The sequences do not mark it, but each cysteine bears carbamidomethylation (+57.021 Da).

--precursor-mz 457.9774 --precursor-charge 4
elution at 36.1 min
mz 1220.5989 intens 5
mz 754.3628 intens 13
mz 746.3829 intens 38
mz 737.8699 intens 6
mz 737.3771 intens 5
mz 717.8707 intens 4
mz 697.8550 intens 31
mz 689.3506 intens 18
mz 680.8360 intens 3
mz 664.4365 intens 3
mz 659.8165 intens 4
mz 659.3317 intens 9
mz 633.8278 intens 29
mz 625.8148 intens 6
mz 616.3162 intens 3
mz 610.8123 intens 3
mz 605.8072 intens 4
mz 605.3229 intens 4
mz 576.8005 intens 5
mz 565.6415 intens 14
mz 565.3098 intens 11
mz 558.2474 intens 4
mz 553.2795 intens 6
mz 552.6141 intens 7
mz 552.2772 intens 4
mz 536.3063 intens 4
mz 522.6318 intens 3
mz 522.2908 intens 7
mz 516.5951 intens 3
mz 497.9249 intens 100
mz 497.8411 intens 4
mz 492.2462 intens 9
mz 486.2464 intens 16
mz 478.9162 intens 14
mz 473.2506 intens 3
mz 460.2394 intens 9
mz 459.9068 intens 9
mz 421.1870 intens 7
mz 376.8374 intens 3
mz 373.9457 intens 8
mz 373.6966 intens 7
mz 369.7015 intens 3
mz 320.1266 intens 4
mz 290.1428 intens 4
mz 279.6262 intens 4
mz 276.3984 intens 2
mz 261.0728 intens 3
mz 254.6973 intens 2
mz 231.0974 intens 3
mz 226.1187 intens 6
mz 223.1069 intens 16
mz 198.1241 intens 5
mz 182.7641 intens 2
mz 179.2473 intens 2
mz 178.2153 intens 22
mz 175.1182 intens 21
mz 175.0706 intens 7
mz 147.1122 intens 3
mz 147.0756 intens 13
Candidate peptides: {"SSYPQNK(+114.04)RPVHMDR": 0.99}
PTMs: a diglycine remnant of ubiquitin on K7
Chemical formula: C76H121N27O24S
Theoretical neutral mass: 1827.8798 Da
Mass error: +0.4 ppm
Share of listed intensity explained: 61%
Bonds covered: 10 of 13
Protein match: Nucleoporin Nup37 (NUP37, Q8NFH4)
Assigned peaks: a2 at 147.0756 | b2 at 175.0706 | y1 at 175.1182 | PQ-CO internal at 198.1241 | PQ internal at 226.1187 | y4 2+ at 279.6262 | y2 at 290.1428 | b3-H2O at 320.1266 | y11 4+ at 373.6966 | y11 4+ iso1 at 373.9457 | y3 at 421.1870 | y11 3+ at 497.9249 | y12 3+ at 552.2772 | y12 3+ iso1 at 552.6141 | y4 at 558.2474 | y8 2+ at 576.8005 | y9 2+ at 633.8278 | y10-NH3 2+ at 689.3506 | y10 2+ at 697.8550 | y11-H2O 2+ at 737.3771 | y11-NH3 2+ at 737.8699 | y11 2+ at 746.3829 | y6 at 754.3628

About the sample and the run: The sample material stems from Homo sapiens. Sample conditions: strain: HEK293T; material: cells; genotype: mysterin RING finger mutant (H4014N) overexpression; extract: K-ε-GG ubiquitin remnant peptide enrichment. Digestion of the proteins employed trypsin. Peptides were fragmented with HCD and the spectra were recorded on Orbitrap Fusion Lumos.